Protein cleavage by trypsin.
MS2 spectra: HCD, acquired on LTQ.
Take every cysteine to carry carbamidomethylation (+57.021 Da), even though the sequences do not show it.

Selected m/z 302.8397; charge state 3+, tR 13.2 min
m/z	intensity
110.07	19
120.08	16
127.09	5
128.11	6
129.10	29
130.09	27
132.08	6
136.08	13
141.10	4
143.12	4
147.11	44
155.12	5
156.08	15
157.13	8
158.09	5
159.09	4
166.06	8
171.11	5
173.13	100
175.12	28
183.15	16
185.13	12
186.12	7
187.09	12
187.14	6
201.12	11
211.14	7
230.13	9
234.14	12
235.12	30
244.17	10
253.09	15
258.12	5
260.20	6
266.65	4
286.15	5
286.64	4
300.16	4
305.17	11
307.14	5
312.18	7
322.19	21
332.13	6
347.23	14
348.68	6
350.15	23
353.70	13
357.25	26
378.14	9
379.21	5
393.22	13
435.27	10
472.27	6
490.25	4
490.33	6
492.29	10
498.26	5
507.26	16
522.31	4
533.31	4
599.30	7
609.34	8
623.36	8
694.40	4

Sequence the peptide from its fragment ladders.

The precursor at m/z 302.8397, charge 3+, has a neutral mass of 905.497 Da.

The y ions, taken from the C-terminus, build up from water plus a proton (19.018):
y1 147.11: +128.09 = K
y2 260.20: +113.09 = L/I
y3 357.25: +97.05 = P
y4 472.27: +115.02 = D
y5 609.34: +137.07 = H
The gap from the last y ion to the whole peptide (MH+) is 297.16, which corresponds to a gap (residues unknown)

From these steps alone: [gap 297.16]HDPLK. L is written for L/I.

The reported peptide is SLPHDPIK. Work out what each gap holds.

- SLP: calculated 297.169, observed 297.16
Calculated mass 905.497 Da; observed 905.497 Da.

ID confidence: 99%
Interpreted peaks: 173.13: a2, 147.11: y1, 129.10: y1-H2O, 130.09: y1-NH3, 357.25: y3, 350.15: int(PHD), 110.07: imm H, 353.70: y6++, 305.17: y5++, 201.12: b2, 609.34: y5, 472.27: y4, 260.20: y2